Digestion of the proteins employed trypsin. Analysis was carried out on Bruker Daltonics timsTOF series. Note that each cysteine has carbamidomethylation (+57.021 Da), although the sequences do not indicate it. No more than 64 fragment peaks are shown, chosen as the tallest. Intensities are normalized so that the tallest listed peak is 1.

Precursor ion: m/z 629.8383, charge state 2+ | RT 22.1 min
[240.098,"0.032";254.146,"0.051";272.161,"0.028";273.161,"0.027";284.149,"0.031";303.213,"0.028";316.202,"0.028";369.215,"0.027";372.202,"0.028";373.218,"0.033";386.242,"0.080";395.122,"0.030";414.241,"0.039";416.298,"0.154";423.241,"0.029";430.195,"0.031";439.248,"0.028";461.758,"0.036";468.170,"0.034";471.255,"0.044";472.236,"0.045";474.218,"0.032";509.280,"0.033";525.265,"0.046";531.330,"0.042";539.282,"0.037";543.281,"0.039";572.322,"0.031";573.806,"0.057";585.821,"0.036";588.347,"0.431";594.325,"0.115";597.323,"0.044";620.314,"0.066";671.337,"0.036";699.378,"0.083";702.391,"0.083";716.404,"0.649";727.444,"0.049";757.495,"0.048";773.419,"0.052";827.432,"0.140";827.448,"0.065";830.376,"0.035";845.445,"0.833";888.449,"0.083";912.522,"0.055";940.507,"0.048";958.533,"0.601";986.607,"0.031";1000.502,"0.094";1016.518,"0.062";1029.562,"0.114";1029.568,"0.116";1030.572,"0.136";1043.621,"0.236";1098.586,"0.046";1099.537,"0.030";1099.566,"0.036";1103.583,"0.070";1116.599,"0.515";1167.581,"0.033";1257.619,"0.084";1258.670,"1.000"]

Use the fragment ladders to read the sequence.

The 2+ precursor ion, m/z 629.8383, has neutral mass 1257.662 Da.

y-ion series, C-terminus onward, starting at 19.018 (water plus a proton):
y2 303.213: +284.195 = maybe K + R; order not shown
y3 416.298: +113.085 = L/I
y4 531.330: +115.032 = D
y5 588.347: +57.017 = G
y6 716.404: +128.057 = Q
y7 845.445: +129.041 = E
y8 958.533: +113.088 = L/I
y9 1029.568: +71.035 = A
y10 1116.599: +87.031 = S
Taking the last y ion from MH+ leaves 142.07 = tentatively A + A

b ions in order from the N-terminus, measured from a proton (1.007):
b 414.241: +413.234 = a stretch of undetermined residues
b 543.281: +129.040 = E
b 671.337: +128.056 = Q

The steps fix (142.07 Da)SALEQGDL(284.195 Da), where a mass stands for residues that they leave open. Mass does not tell L from I, so L stands for either.

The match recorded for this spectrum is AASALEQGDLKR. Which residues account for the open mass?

AA weighs 142.074, for the gap of 142.07.
KR weighs 284.196, for the gap of 284.195.
Its calculated mass is 1257.668 Da, and the precursor gives 1257.662.

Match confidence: near certain, 99%
Assigned peaks:
  303.21 y2
  416.30 y3
  531.33 y4
  588.35 y5
  716.40 y6
  845.45 y7
  958.53 y8
  1029.57 y9
  1116.60 y10
  594.33 y11^2+
  414.24 b5
  543.28 b6
  671.34 b7
  699.38 y6-17
  827.43 y7-18
  940.51 y8-18
  471.26 y8-17^2+
  1098.59 y10-18
  1099.57 y10-17
  525.27 b6-18
  386.24 a5
  1258.67 prec
  272.16 internal SAL
  1030.57 y9 M+1